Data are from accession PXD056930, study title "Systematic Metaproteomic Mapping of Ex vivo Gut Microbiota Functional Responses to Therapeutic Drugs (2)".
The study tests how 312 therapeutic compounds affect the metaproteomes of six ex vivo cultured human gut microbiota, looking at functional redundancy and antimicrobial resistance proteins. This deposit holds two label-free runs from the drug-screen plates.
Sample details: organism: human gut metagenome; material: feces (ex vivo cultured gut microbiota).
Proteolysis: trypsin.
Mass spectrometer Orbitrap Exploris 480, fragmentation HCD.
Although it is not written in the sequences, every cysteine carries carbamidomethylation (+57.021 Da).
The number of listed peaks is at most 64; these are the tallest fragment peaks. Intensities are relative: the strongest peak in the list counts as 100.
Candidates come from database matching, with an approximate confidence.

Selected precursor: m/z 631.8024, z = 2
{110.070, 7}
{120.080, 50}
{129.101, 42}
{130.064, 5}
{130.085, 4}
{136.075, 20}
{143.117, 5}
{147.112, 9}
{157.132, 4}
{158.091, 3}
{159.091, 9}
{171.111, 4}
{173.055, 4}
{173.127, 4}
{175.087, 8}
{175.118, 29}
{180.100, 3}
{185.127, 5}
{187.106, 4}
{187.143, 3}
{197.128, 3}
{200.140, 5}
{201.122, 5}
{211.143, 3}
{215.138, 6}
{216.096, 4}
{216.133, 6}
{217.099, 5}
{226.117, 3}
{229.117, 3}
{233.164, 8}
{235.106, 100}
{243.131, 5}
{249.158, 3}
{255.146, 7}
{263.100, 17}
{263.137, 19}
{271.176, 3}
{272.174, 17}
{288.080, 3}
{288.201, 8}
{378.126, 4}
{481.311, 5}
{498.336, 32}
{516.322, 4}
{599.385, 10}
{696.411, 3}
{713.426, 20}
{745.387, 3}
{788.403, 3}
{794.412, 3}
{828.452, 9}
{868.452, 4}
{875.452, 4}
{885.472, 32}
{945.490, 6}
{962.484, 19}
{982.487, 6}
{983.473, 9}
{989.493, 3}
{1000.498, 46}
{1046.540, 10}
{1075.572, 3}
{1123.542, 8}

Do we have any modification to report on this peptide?
No, nothing to report.

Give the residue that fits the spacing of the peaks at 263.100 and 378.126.
With a residue mass of 115.027, aspartate (D) matches the gap of 115.026.

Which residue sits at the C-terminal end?
Arginine (R).

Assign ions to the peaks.
* 175.118 = y1 +R
* 288.201 = y2 +I
* 498.336 = y4 +PI
* 599.385 = y5 +T
* 713.426 = y6 +N
* 828.452 = y7 +D
* 885.472 = y8 +G
* 1000.498 = y9 +D
* 263.100 = b2 +DF
* 378.126 = b3 +D
* 158.091 = y1-17
* 271.176 = y2-17
* 481.311 = y4-17
* 868.452 = y8-17
* 982.487 = y9-18
* 983.473 = y9-17
* 235.106 = a2
* 173.055 = internal-DG
* 211.143 = internal-PI
* 216.096 = internal-NT
* 288.080 = internal-DGD
* 120.080 = Imm-F

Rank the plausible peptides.
DFDGDNTPIIR [99%]

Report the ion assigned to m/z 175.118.
Peak m/z 175.118 -> y1: the last residue (R), charge 1+.